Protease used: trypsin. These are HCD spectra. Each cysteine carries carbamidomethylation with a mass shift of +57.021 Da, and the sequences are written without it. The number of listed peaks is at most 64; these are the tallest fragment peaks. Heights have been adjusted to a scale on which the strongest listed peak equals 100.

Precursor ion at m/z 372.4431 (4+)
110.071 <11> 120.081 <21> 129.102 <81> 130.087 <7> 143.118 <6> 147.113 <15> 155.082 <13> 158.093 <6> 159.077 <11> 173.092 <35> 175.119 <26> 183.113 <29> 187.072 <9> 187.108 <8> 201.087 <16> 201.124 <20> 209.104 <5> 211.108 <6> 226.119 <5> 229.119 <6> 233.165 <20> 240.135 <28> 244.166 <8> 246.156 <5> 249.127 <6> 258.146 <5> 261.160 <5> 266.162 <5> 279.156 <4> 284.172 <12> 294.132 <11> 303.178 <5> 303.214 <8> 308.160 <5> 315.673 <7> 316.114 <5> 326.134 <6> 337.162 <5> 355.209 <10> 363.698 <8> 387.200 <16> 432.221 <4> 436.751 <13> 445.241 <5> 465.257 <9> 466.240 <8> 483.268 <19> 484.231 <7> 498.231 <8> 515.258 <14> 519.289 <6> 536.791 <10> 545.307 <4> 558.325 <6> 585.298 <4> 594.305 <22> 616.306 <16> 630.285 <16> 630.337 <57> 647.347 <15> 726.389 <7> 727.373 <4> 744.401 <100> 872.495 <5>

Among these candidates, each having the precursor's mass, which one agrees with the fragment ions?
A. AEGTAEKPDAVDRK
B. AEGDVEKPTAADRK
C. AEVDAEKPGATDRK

C. b and y ions matched to peaks: 3 for A, 3 for B and 10 for C.

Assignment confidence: 0.99
Interpreted peaks: y1-H2O (129.102) | y1-NH3 (130.087) | y1 (147.113) | a2 (173.092) | b2 (201.087) | int PGA (226.119) | y2 (303.214) | int DAE (316.114) | y7-H2O++ (363.698) | y8++ (436.751) | y4 (519.289) | y10++ (536.791) | y11-H2O++ (585.298) | y11++ (594.305) | y6 (647.347) | y7-H2O (726.389) | y7-NH3 (727.373) | y7 (744.401) | y8 (872.495)